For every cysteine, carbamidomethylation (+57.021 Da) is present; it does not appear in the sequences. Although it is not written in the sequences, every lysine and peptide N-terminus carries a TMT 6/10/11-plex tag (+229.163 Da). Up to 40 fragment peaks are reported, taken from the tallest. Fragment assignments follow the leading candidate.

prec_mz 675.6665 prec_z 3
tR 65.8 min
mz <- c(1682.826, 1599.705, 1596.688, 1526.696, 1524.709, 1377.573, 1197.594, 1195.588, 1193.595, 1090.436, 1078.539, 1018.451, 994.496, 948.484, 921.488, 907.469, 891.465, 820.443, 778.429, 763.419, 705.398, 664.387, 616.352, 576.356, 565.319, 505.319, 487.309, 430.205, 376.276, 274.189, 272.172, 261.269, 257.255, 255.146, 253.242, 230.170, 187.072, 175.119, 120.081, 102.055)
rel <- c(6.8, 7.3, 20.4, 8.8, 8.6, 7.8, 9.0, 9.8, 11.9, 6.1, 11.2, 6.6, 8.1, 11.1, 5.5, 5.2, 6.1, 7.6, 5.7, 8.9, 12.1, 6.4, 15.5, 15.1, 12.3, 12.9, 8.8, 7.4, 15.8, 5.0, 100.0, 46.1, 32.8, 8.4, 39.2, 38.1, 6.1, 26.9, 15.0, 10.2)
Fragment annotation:
175.119,y1 +R
272.172,y2 +P
565.319,b3 +FST
664.387,b4 +V
778.429,b6 +GG
907.469,b7 +E
994.496,b8 +S
255.146,y2-NH3
430.205,int(DSAR)
102.055,Imm-E
120.081,Imm-F
230.170,tag ion
Call: FSTVGGESGSADSARDPR
Certainty: fairly confident
Error: +0.7 ppm | Share of listed intensity explained: 40% | Bond coverage: 7 of 17 | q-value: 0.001 | Observed mass: 2023.978 Da | Order not fixed by the main ion series: F1-T3, G9-D16

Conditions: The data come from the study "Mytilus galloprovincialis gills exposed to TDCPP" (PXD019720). The sample was prepared from Mytilus galloprovincialis. Sample conditions: run type: fraction series; material: gills; mixed conditions: control, solvent control (acetone) and TDCPP 10 µg/L at 7 and 28 days; extract: high pH reversed-phase peptide fraction; fraction: fraction 3. Enzyme: trypsin. The mass spectrometer was LTQ Orbitrap Elite.